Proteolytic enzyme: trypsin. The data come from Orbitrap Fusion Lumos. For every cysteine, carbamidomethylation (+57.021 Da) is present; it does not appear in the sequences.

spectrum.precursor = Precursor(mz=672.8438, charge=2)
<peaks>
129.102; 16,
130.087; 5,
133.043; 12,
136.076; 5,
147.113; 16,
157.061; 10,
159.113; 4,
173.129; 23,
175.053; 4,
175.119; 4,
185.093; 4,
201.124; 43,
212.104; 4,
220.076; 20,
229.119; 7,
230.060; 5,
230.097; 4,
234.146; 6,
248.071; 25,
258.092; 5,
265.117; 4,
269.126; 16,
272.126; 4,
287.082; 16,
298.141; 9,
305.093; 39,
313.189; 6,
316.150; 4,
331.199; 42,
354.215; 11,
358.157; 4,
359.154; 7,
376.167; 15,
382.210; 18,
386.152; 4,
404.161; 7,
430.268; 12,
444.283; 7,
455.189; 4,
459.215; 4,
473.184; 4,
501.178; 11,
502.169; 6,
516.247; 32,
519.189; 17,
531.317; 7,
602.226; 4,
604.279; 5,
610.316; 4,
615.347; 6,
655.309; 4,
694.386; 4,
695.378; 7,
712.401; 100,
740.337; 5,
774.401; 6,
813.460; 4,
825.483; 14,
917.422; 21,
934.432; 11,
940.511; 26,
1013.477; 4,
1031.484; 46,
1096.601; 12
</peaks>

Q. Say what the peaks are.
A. y1 +K = 147.113; y4 +PSV = 430.268; y5 +T = 531.317; y7 +QD = 774.401; y8 +C = 934.432; y9 +P = 1031.484; y9 2+ = 516.247; b2 +SL = 201.124; y1-H2O = 129.102; y1-NH3 = 130.087; y9-H2O = 1013.477; a2 = 173.129; PCQ internal = 386.152; PCQD internal = 501.178; PCQDT internal = 602.226; imm(C(cam)) = 133.043

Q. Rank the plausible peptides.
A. SLIPCQDTPSVK
ID confidence: good